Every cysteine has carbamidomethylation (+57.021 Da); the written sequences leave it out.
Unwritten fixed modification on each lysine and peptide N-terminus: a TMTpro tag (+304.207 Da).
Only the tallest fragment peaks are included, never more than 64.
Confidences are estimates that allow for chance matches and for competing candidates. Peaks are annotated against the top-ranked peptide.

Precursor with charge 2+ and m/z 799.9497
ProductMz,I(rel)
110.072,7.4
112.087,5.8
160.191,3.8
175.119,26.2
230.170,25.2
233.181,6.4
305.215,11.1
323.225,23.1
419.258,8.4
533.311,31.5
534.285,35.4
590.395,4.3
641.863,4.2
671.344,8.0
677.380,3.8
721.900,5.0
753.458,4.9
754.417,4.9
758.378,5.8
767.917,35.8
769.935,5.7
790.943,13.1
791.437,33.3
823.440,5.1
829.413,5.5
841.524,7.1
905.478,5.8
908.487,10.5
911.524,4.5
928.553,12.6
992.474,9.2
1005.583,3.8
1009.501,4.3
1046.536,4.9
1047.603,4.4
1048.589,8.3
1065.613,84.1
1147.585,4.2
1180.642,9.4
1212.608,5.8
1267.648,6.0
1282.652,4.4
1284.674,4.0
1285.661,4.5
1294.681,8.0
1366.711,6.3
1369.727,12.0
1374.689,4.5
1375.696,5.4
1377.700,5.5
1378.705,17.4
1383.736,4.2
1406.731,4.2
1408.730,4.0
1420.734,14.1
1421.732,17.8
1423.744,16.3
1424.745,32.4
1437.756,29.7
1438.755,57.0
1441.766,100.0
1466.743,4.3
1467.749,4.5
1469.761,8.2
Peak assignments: {"y6": 1065.613, "b2": 534.285, "p-17^2": 791.437, "y6^2": 533.311, "y1": 175.119, "p-18^2": 790.943, "y5": 928.553, "intact tag": 305.215, "y7": 1180.642, "b6": 992.474, "b1": 419.258, "y6-17": 1048.589, "b3": 671.344, "H immonium": 110.072, "y4": 841.524, "b4": 758.378, "R-17 immonium": 112.087, "b5": 829.413, "y3-17": 753.458, "y5-17": 911.524, "y6-18": 1047.603, "y2-17": 590.395}
Possible sequences:
* NDHSAYKR, probability 99%
PTMs: only the fixed ones | Formula: C57[13C]14H113N17[15N]4O20 | Theoretical neutral mass: 1597.8822 Da | Explained intensity: 39% | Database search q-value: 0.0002 | Measured neutral mass: 1597.885 Da | Residues whose order the peaks leave open: none

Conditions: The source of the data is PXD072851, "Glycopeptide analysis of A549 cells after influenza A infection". Sample conditions: organism: Homo sapiens; influenza A virus; strain: A549; material: cells; fraction: F14. Digested with trypsin. Fragmentation was done with HCD.